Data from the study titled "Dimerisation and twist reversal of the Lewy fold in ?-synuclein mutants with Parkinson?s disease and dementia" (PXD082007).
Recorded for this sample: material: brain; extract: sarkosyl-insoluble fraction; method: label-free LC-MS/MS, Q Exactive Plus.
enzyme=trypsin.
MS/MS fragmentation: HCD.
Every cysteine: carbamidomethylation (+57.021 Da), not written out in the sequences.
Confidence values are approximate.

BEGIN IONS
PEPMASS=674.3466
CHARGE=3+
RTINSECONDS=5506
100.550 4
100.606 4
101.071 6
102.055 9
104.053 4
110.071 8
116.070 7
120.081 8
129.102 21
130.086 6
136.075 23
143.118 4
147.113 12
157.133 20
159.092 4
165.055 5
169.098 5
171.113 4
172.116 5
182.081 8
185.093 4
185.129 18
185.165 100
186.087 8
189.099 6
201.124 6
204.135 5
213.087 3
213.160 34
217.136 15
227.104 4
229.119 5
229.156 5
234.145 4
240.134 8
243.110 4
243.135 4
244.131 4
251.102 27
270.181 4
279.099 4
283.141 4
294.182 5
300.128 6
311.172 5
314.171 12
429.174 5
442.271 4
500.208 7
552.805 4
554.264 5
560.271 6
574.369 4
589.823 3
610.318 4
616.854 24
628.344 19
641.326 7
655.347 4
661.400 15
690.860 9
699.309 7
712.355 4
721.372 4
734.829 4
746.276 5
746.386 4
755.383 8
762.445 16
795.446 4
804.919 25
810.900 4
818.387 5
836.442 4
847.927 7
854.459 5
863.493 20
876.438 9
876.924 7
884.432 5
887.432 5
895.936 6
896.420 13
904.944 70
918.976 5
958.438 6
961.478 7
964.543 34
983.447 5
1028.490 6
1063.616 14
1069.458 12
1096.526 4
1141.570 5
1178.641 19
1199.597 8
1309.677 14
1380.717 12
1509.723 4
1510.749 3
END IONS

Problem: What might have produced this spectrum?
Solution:
1) VLGGGQEAMDVTTTSTRIGK [very high, 99%]

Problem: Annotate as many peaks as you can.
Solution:
Imm-Q 101.071
Imm-E 102.055
Imm-M 104.053
y1-H2O 129.102
y1-NH3 130.086
int. LG-CO 143.118
y1 147.113
int. LG 171.113
a2 185.165
int. GQ 186.087
int. VT 201.124
y2 204.135
b2 213.160
int. GGQ 243.110
b3 270.181
int. GGGQ 300.128
y5 574.369
y11^2 589.823
b7 641.326
y12^2 655.347
y6 661.400
y13^2 690.860
b8 712.355
y14-H2O^2 746.386
y14^2 755.383
y7 762.445
y15-NH3^2 810.900
y16^2 847.927
y8 863.493
y17^2 876.438
y18-H2O^2 895.936
y18^2 904.944
b10 958.438
y19^2 961.478
y9 964.543
y10 1063.616
y11 1178.641
y12 1309.677
y13 1380.717

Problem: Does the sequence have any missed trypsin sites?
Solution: The number of missed sites is 1: after R17.